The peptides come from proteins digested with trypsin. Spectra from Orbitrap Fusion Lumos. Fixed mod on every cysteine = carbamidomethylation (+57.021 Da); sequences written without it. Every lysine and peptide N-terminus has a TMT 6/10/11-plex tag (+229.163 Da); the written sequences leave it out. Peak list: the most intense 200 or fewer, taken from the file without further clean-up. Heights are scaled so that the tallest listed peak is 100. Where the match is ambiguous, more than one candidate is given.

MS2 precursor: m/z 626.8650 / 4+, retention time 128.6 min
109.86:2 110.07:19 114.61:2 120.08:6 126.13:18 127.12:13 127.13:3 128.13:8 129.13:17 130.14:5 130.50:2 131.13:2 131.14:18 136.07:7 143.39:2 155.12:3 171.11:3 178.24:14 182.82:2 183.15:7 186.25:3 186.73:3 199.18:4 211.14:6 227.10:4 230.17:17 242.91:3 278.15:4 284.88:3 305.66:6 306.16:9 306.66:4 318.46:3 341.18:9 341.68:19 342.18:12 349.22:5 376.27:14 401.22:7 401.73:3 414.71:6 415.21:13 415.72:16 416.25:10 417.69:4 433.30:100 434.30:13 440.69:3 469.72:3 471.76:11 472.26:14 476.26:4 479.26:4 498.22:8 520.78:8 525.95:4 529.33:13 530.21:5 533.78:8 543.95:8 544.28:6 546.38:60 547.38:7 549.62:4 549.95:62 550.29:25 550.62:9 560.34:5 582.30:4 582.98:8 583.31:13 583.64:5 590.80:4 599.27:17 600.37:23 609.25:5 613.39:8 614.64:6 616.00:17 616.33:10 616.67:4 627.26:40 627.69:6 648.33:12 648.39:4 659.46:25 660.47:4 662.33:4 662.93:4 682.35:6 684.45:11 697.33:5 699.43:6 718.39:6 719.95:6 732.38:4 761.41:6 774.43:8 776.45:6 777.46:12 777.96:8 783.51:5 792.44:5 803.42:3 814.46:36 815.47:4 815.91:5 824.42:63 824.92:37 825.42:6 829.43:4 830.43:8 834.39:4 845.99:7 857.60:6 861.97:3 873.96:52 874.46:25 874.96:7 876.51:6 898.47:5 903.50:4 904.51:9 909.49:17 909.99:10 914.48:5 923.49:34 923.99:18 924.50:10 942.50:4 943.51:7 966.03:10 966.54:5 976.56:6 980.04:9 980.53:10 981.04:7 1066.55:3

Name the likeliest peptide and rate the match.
{"WLAVDHDNVRPDVVLLGK": 0.99}

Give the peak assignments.
110.07  Imm-H
126.13  reporter ion
127.12  reporter ion
127.13  reporter ion
128.13  reporter ion
129.13  reporter ion
130.14  reporter ion
131.13  reporter ion
131.14  reporter ion
171.11  internal AV
230.17  intact tag
376.27  y1
416.25  b1
433.30  y2
434.30  y2 iso1
476.26  b6(2+)
479.26  b10(3+)
529.33  b2
533.78  b7(2+)
546.38  y3
547.38  y3 iso1
549.95  b12(3+)
550.29  b12(3+) iso1
550.62  b12(3+) iso2
582.98  b13(3+)
583.31  b13(3+) iso1
583.64  b13(3+) iso2
590.80  b8(2+)
600.37  b3
613.39  y9(2+)
616.00  b14(3+)
616.33  b14(3+) iso1
616.67  b14(3+) iso2
659.46  y4
660.47  y4 iso1
662.93  y10(2+)
699.43  b4
718.39  b10(2+)
719.95  y11(2+)
777.46  y12(2+)
777.96  y12(2+) iso1
814.46  b5
815.47  b5 iso1
815.91  b12-NH3(2+)
824.42  b12(2+)
824.92  b12(2+) iso1
825.42  b12(2+) iso2
845.99  y13(2+)
857.60  y6
873.96  b13(2+)
874.46  b13(2+) iso1
874.96  b13(2+) iso2
903.50  y14(2+)
914.48  b14-H2O(2+)
923.49  b14(2+)
923.99  b14(2+) iso1
924.50  b14(2+) iso2
980.04  b15(2+)
980.53  b15(2+) iso1
981.04  b15(2+) iso2
1066.55  b7

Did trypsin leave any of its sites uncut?
No site was missed.